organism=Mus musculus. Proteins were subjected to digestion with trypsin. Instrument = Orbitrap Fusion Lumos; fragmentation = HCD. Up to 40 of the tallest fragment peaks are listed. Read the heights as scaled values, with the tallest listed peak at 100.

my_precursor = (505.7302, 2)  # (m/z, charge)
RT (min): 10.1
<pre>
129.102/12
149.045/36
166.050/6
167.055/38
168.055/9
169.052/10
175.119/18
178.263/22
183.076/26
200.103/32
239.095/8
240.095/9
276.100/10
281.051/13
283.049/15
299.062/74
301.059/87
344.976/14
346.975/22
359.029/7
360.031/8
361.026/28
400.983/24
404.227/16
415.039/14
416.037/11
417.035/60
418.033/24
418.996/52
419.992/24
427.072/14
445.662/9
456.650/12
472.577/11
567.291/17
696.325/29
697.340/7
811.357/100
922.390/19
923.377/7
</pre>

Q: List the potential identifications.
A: AQDEYTQR
Confidence in the match: very high, 99%

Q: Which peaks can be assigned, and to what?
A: 175.119: y(1), 183.076: b(2)-NH3, 200.103: b(2), 404.227: y(3), 567.291: y(4), 696.325: y(5), 811.357: y(6), 922.390: y(7)-NH3

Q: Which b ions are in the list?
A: b2.

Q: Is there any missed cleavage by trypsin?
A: Missed cleavages: none.

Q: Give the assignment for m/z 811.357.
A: Assignment for m/z 811.357: y(6), i.e. the last 6 residues (DEYTQR), charge 1+.